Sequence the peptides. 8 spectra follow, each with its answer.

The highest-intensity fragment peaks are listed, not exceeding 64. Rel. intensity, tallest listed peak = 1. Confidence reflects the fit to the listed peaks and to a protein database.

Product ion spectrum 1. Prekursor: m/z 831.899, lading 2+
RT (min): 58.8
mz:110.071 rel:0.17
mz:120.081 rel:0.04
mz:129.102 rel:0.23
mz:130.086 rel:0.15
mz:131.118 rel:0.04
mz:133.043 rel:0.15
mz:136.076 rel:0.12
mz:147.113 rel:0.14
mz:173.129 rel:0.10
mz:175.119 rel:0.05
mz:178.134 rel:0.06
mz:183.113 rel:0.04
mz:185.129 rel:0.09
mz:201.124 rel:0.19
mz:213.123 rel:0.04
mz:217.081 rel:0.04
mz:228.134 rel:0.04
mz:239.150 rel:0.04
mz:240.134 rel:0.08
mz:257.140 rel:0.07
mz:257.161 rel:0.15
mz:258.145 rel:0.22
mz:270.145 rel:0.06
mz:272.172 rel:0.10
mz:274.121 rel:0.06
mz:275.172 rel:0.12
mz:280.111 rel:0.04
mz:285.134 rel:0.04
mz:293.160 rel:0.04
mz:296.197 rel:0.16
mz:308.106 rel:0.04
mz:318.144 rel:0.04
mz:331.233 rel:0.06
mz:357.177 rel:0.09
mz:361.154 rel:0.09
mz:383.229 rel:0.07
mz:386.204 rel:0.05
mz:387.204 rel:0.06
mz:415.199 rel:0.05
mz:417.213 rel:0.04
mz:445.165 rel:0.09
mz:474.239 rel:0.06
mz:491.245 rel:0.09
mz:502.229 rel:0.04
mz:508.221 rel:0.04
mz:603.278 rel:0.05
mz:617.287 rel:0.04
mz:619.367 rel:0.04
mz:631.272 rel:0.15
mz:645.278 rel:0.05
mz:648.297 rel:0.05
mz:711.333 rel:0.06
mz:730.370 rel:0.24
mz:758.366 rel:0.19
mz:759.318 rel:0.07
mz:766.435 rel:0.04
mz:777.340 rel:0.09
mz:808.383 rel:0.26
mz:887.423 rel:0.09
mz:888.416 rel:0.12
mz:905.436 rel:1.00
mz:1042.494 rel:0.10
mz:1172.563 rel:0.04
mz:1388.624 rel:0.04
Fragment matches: 110.071 imm H, 120.081 imm F, 129.102 y1-H2O+, 130.086 y1-NH3+, 133.043 imm C(cam), 136.076 imm Y, 147.113 y1+, 173.129 a2+, 183.113 b2-H2O+, 201.124 b2+, 217.081 internal SE, 257.140 internal FH-CO, 257.161 y2-H2O+, 258.145 y2-NH3+, 274.121 internal LC[+57.0215], 275.172 y2+, 280.111 internal C[+57.0215]F-CO, 285.134 internal FH, 296.197 b3-H2O+, 308.106 internal C[+57.0215]F, 318.144 internal PGY, 361.154 internal SLC[+57.0215], 386.204 y3-H2O+, 415.199 internal PPGY, 445.165 internal C[+57.0215]FH, 474.239 b4+, 491.245 y4+, 502.229 internal PPGYS, 508.221 internal SLC[+57.0215]F, 631.272 internal PPGYSE, 711.333 y6+, 730.370 a6+, 758.366 b6+, 808.383 y7+, 887.423 y8-H2O+, 888.416 y8-NH3+, 905.436 y8+, 1042.494 y9+, 1172.563 b10+, 1388.624 b12+
Suggested sequence: LSLC[+57.0215]FHPPGYSEQK
Confidence in the match: firm, 99%
Species: Homo sapiens
Residues the ladder does not order: L1-S2, L3-C4, G9-Y10, S11-E12

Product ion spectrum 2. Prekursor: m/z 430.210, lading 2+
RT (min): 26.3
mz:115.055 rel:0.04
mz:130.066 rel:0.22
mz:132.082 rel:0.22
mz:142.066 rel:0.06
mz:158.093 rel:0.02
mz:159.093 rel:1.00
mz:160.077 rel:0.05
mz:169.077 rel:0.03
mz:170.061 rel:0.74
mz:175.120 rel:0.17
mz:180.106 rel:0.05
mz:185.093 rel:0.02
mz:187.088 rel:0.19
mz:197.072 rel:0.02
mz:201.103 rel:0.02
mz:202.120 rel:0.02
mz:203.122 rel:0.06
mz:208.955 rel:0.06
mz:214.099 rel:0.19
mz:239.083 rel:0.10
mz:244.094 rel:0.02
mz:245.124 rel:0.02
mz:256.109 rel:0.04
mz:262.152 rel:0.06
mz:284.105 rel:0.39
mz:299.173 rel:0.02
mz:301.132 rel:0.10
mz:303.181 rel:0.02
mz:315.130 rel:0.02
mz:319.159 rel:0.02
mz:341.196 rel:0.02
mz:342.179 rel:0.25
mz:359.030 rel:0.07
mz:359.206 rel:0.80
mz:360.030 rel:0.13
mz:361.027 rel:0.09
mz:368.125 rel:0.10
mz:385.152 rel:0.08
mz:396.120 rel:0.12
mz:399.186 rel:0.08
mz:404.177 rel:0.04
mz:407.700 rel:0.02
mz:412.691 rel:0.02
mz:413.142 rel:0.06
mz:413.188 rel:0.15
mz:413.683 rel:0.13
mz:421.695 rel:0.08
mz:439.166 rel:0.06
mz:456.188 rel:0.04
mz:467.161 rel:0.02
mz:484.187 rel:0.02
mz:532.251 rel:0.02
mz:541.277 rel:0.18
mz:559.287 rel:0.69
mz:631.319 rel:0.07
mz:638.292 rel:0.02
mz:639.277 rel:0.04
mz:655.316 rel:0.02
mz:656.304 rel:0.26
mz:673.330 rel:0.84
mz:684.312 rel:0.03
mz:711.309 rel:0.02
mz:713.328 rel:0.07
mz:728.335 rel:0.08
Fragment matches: 158.093 y1-NH3+, 159.093 imm W, 175.120 y1+, 185.093 internal PS, 244.094 internal NE, 245.124 y2-NH3+, 262.152 y2+, 284.105 b2-NH3+, 301.132 b2+, 315.130 internal NEA, 341.196 y3-H2O+, 342.179 y3-NH3+, 359.206 y3+, 421.695 p-NH3++, 484.187 b4-NH3+, 541.277 y5-H2O+, 559.287 y5+, 655.316 y6-H2O+, 656.304 y6-NH3+, 673.330 y6+
Suggested sequence: WNEAPSR
Confidence in the match: firm, 99%
Species: Homo sapiens
Residues the ladder does not order: E3-A4

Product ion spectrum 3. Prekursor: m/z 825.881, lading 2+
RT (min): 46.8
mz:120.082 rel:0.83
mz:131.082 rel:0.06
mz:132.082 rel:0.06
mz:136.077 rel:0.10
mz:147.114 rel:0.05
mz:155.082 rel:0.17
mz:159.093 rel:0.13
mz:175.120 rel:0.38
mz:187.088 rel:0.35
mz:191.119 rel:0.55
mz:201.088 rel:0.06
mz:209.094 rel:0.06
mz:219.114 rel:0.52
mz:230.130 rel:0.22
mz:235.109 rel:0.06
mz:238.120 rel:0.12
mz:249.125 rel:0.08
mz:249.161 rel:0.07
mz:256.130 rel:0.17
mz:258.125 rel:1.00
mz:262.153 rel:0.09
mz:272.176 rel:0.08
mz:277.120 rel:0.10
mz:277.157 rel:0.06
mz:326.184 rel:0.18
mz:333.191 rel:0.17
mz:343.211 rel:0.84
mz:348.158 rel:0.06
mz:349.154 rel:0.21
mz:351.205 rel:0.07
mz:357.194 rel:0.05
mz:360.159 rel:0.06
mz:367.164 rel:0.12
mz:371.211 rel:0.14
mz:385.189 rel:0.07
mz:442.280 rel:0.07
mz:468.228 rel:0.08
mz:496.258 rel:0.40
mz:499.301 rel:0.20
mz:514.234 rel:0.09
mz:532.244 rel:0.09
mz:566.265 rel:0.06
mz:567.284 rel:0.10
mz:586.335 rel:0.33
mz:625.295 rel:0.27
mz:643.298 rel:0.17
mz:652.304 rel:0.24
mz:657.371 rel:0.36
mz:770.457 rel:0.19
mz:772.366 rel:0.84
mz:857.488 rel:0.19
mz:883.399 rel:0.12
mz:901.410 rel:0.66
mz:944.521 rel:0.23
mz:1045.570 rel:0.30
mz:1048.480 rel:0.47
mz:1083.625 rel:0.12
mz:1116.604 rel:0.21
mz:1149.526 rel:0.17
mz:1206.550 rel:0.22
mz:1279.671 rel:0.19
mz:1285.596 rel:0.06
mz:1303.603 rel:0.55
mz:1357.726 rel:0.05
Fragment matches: 120.082 imm F, 136.077 imm Y, 155.082 internal PG, 175.120 y1+, 191.119 a2+, 201.088 internal AQ[+0.9840], 219.114 b2+, 235.109 internal YA, 238.120 internal PGT-H2O, 249.125 internal TF, 256.130 internal PGT, 262.153 y2+, 277.120 internal FE, 333.191 y3+, 348.158 b3+, 496.258 y4+, 532.244 internal PGTFE, 566.265 y9-H2O++, 625.295 y5+, 643.298 y11-H2O++, 652.304 y11++, 772.366 y6+, 883.399 y7-H2O+, 901.410 y7+, 1048.480 y8+, 1149.526 y9+, 1206.550 y10+, 1285.596 y11-H2O+, 1303.603 y11+
Suggested sequence: FAQ[+0.9840]PGTFEFEYASR
Confidence in the match: firm, 99%
Species: Homo sapiens
Residues the ladder does not order: F1-A2

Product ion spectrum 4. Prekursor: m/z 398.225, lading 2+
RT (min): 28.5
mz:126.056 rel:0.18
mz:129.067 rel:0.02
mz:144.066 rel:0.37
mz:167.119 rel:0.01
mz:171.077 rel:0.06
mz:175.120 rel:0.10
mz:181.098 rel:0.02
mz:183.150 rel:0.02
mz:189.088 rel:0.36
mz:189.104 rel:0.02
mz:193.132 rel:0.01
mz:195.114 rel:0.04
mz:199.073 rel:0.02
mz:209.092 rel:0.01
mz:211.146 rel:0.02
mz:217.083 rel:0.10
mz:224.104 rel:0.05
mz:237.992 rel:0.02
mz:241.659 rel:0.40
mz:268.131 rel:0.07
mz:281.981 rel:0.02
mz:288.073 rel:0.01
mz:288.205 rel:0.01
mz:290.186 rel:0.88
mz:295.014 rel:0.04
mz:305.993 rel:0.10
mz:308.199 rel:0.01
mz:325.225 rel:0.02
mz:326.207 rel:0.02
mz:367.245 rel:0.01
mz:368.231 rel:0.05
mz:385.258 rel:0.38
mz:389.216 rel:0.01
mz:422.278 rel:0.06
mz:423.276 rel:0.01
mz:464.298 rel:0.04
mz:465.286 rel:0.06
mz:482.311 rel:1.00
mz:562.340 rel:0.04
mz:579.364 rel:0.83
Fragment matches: 167.119 internal PP-CO, 175.120 y1+, 183.150 internal PL-CO, 189.088 a2+, 195.114 internal PP, 199.073 b2-H2O+, 211.146 internal PL, 217.083 b2+, 241.659 y4++, 288.205 y2+, 290.186 y5++, 308.199 internal PPL, 367.245 y3-H2O+, 368.231 y3-NH3+, 385.258 y3+, 389.216 p-H2O++, 464.298 y4-H2O+, 465.286 y4-NH3+, 482.311 y4+, 562.340 y5-NH3+, 579.364 y5+
Suggested sequence: DTPPPLR
Confidence in the match: firm, 99%
Species: Homo sapiens
Residues the ladder does not order: D1-T2

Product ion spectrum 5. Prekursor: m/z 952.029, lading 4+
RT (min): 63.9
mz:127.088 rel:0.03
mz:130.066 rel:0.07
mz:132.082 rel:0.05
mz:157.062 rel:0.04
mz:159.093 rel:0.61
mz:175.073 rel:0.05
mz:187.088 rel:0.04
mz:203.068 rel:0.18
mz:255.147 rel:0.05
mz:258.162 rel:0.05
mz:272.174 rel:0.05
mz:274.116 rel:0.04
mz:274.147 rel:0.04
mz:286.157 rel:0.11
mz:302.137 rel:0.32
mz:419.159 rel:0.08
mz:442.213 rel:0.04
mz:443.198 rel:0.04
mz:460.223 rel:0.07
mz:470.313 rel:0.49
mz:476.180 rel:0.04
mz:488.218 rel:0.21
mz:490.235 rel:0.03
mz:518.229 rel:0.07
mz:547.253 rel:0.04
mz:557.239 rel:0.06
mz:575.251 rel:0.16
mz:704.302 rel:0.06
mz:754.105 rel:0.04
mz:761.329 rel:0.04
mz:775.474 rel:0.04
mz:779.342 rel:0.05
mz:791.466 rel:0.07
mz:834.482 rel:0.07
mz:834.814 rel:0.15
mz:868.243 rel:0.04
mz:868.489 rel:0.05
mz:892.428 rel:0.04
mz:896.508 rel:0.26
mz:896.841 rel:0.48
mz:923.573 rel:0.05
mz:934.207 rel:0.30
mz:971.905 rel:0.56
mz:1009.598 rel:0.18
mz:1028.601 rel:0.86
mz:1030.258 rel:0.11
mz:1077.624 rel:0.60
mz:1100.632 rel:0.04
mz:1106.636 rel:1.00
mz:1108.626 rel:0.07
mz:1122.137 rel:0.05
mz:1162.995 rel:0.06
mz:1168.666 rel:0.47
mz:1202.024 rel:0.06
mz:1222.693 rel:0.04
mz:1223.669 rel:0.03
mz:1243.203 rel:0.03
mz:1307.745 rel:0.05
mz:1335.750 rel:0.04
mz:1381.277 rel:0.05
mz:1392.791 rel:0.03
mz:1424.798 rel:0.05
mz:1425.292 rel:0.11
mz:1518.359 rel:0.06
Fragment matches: 159.093 imm W, 175.073 a2+, 203.068 b2+, 255.147 y2-NH3+, 258.162 internal VW-CO, 272.174 y2+, 286.157 internal VW, 302.137 b3+, 460.223 a4+, 470.313 y4+, 488.218 b4+, 547.253 a5+, 557.239 b5-H2O+, 575.251 b5+, 704.302 b6-H2O+, 761.329 b7-H2O+, 775.474 y13++, 779.342 b7+, 791.466 y20+++, 834.482 y21+++, 834.814 y21+++ iso1, 892.428 b8+, 896.508 y22+++, 896.841 y22+++ iso1, 923.573 y8+, 934.207 y23+++, 971.905 y24+++, 1009.598 y25+++, 1028.601 y26+++, 1077.624 y27+++, 1106.636 y28+++, 1168.666 y29+++, 1335.750 y22-NH3++
Suggested sequence: SDVWSFGILLWEIYSFGRVPYPRIPLKDVVPR
Confidence in the match: good, 90%
Species: Homo sapiens
Residues the ladder does not order: S1-D2, I13-V19, P20-I24, P25-D28, P31-R32

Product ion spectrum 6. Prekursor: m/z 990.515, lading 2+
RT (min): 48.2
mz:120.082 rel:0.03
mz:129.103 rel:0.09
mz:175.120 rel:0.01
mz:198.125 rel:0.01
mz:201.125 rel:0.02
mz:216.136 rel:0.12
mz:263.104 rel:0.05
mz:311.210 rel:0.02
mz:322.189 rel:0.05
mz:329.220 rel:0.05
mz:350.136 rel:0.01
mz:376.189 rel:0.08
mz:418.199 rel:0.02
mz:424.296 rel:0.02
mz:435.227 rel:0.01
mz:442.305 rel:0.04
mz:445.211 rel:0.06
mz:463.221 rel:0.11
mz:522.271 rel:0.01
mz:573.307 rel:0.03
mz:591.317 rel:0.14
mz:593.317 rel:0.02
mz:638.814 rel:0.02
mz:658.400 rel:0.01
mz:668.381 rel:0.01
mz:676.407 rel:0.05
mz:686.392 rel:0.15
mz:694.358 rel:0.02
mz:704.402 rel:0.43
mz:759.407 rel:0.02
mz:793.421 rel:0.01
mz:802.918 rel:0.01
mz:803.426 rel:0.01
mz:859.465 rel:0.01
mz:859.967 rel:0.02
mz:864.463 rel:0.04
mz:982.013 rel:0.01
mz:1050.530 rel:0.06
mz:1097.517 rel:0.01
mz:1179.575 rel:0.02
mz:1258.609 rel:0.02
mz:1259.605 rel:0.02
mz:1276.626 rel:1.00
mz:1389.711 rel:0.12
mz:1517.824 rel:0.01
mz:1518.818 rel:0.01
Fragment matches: 120.082 imm F, 175.120 y1+, 198.125 internal SK-H2O, 201.125 internal LS, 216.136 internal SK, 263.104 b2+, 311.210 internal LSK-H2O, 322.189 y2+, 329.220 internal LSK, 376.189 b3+, 435.227 a4+, 442.305 internal LSKI, 445.211 b4-H2O+, 463.221 b4+, 522.271 y4+, 573.307 b5-H2O+, 591.317 b5+, 638.814 y12++, 676.407 a6+, 686.392 b6-H2O+, 694.358 y6+, 704.402 b6+, 759.407 y14++, 793.421 y7+, 802.918 y15++, 803.426 y15++ iso1, 859.465 y16++, 859.967 y16++ iso1, 864.463 y8+, 1050.530 y10+, 1179.575 y11+, 1258.609 y12-H2O+, 1259.605 y12-NH3+, 1276.626 y12+, 1389.711 y13+
Suggested sequence: FDLSKIPEGEAVTAAEFR
Confidence in the match: firm, 99%
Species: Homo sapiens
Residues the ladder does not order: F1-D2, G9-E10, T13-A14, A15-E16

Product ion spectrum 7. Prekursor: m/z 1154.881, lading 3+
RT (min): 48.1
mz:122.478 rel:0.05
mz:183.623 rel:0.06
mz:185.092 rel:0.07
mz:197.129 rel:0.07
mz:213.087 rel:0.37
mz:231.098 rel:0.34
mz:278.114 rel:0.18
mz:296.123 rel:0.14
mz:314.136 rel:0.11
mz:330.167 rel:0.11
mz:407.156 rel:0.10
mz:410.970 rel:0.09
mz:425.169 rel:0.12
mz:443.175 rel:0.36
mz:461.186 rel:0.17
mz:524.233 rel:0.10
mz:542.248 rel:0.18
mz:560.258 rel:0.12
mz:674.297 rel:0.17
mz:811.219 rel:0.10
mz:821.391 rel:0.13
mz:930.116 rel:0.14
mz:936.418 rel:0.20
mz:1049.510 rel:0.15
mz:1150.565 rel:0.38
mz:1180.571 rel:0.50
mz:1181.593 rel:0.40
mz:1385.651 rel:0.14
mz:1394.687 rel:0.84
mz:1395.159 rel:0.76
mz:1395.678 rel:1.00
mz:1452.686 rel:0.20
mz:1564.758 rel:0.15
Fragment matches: 213.087 b2-H2O+, 231.098 b2+, 314.136 b3-H2O+, 330.167 internal TEV, 443.175 b4-H2O+, 461.186 b4+, 542.248 b5-H2O+, 560.258 b5+, 674.297 b6+, 821.391 y7+, 936.418 y8+, 1049.510 y9+, 1150.565 y10+, 1180.571 y22++, 1385.651 y26-H2O++, 1394.687 y26++, 1564.758 y14+
Suggested sequence: ETTEVNPETTPEVTNAALDEAVTIDNDKDTTK as its M+1 isotope
Confidence in the match: good, 90%
Species: Homo sapiens
Residues the ladder does not order: E1-T2, T3-E4, P7-T10, P11-L18, D19-V22, N26-K32

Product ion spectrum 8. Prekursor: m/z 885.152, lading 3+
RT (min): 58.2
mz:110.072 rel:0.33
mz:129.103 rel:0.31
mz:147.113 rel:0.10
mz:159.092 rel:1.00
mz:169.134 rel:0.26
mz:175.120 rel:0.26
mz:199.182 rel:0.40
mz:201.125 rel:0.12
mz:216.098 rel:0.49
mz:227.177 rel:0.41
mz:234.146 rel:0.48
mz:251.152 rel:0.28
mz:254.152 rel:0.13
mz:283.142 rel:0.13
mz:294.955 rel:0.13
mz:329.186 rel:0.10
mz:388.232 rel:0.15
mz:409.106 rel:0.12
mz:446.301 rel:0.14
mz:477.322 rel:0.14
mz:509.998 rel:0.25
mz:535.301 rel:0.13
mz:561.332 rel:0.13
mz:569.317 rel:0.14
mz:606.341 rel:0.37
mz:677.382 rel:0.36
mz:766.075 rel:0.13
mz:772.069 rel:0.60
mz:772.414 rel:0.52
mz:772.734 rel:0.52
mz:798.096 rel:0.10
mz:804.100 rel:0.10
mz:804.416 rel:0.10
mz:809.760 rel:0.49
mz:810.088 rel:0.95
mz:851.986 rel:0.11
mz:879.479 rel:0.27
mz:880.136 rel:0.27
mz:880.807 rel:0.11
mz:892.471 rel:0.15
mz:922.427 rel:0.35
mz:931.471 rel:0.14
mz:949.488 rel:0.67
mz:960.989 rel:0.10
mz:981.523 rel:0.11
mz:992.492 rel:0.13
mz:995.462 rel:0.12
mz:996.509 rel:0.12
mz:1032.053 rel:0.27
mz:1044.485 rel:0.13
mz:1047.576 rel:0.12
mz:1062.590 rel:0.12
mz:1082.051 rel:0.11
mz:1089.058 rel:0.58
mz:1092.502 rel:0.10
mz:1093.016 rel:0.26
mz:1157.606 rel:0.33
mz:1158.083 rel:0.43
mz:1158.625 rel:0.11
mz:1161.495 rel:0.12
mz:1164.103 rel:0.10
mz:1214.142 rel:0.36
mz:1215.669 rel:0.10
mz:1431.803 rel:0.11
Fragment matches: 110.072 imm H, 129.103 y1-H2O+, 147.113 y1+, 199.182 a2+, 227.177 b2+, 234.146 y2+, 446.301 y4+, 477.322 b4+, 561.332 y5+, 772.069 y20+++, 772.414 y7-NH3+, 809.760 y21+++, 810.088 y21+++ iso1, 879.479 p-NH3+++, 981.523 y17++, 1032.053 y18++, 1089.058 y19++, 1157.606 y20++, 1214.142 y21++
Suggested sequence: IILHNTMESLLERGEKLDDLVSK
Confidence in the match: good, 90%
Species: Homo sapiens
Residues the ladder does not order: M7-D18, L20-V21

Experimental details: Sample species: Homo sapiens. Cleavage enzyme: trypsin. Fragmentation: HCD.